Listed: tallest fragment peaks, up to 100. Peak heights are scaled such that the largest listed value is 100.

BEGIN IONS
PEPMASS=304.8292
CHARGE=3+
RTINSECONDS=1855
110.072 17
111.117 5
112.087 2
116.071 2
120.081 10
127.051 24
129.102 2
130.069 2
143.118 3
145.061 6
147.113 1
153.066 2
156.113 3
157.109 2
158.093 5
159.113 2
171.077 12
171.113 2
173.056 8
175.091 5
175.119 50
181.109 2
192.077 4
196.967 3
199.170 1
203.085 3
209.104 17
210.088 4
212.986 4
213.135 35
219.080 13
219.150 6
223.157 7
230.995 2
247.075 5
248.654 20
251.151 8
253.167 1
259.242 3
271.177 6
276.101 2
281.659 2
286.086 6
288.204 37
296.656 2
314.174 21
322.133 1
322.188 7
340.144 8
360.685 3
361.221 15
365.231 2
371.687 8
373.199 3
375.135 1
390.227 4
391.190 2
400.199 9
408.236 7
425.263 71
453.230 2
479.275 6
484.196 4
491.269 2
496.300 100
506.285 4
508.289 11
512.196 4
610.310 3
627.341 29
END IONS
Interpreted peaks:
| m/z | ion |
|---|---|
| 110.072 | imm H |
| 112.087 | imm R-NH3 |
| 143.118 | a2 |
| 145.061 | int(GD-CO) |
| 157.109 | y1-H2O |
| 158.093 | y1-NH3 |
| 171.113 | b2 |
| 173.056 | int(GD) |
| 175.091 | int(MA-CO) |
| 175.119 | y1 |
| 181.109 | int(AH-CO) |
| 203.085 | int(MA) |
| 209.104 | int(AH) |
| 213.135 | y3^2+ |
| 219.080 | int(DM-CO) |
| 223.157 | int(HI-CO) |
| 247.075 | int(DM) |
| 248.654 | y4^2+ |
| 251.151 | int(HI) |
| 271.177 | y2-NH3 |
| 288.204 | y2 |
| 314.174 | y5^2+ |
| 322.188 | int(AHI) |
| 340.144 | int(MAH) |
| 371.687 | y6^2+ |
| 375.135 | int(GDMA) |
| 391.190 | y7-H2O^2+ |
| 400.199 | y7^2+ |
| 408.236 | y3-NH3 |
| 425.263 | y3 |
| 453.230 | int(MAHI) |
| 479.275 | y4-NH3 |
| 496.300 | y4 |
| 610.310 | y5-NH3 |
| 627.341 | y5 |
Proposed sequence: LGDMAHIR
Assignment confidence: very strong
Molecular formula: C38H65N13O11S
Calculated mass: 911.4647 Da
Precursor error: +1.1 ppm
Share of listed intensity explained: 77%
Backbone bonds with an ion: 7 of 7
From protein: 5'-nucleotidase domain-containing protein 2 (NT5DC2, Q9H857)
Location: 513-520
Organism: Homo sapiens
Precursor neutral mass: 911.466 Da
Stretches of unproven order: none

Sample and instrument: The sample was taken from Homo sapiens. Acquired with HCD fragmentation.